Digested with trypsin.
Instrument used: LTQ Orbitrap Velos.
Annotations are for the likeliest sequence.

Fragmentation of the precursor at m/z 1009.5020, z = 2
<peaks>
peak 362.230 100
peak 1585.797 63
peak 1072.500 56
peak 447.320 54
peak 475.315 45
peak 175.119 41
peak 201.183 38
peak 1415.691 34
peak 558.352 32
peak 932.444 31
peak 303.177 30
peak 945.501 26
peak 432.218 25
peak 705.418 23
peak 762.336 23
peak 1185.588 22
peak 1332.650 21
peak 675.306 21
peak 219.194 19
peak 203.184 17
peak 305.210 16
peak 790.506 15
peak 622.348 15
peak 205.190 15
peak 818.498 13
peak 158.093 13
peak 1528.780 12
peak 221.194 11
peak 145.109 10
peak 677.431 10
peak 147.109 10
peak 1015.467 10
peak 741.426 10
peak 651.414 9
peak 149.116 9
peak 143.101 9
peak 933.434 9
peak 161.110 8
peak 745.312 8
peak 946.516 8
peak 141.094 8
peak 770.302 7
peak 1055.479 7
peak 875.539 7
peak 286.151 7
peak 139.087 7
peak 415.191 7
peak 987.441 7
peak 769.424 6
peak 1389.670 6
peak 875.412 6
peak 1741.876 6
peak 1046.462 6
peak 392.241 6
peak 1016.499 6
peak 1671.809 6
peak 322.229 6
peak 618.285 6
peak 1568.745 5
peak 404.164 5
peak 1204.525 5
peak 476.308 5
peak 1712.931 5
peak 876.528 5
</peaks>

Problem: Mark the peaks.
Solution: 175.119 y1 | 303.177 y3 | 432.218 y4 | 618.285 y6 | 675.306 y7 | 762.336 y8 | 875.412 y9 | 932.444 y10 | 362.230 b1 | 475.315 b2 | 622.348 b3 | 769.424 b4 | 158.093 y1-NH3 | 286.151 y3-NH3 | 415.191 y4-NH3 | 745.312 y8-NH3 | 1072.500 y12-CH4SO | 1185.588 y13-CH4SO | 1332.650 y14-CH4SO | 558.352 b3-CH4SO | 705.418 b4-CH4SO | 1568.745 b13-H2O | 447.320 a2 | 741.426 a4 | 305.210 cleaved tag

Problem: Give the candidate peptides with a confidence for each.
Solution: [iTRAQ8plex]-GIM[Oxidation]FIGM[Oxidation]GISGGEEGAR (near certain)

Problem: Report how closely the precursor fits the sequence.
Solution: Computed m/z 1009.5031, giving -1.0 ppm error.

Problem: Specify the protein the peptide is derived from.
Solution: phosphogluconate dehydrogenase (NADP(+)-dependent, decarboxylating) (PTTT1_LOCUS53780, A0A8J9T7Q1), residues 100 to 116.

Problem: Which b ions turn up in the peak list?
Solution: b1, b2, b3 and b4.